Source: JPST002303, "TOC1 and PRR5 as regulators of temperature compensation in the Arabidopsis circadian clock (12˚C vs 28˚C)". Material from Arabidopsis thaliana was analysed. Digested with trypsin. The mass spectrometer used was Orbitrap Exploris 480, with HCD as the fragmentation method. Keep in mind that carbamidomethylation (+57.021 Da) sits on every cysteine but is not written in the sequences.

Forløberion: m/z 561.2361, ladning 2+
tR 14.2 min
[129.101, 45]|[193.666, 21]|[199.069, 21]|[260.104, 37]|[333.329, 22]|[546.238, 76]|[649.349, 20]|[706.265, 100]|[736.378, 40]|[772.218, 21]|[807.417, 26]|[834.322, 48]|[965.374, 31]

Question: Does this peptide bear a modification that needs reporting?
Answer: The answer is no.

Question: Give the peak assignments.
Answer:
- y4, 546.238
- y5, 706.265
- y6, 834.322
- y7, 965.374
- a2, 129.101
- int MQ, 260.104

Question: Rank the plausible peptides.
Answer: GVMQCPNCR
Estimated confidence: 0.99
Other contenders: none

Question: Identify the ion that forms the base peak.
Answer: Ion: y5. m/z: 706.265. Corresponds to the last 5 residues (CPNCR), charge 1+.

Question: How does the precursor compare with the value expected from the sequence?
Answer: The error is 0.0 ppm relative to the theoretical m/z of 561.2361.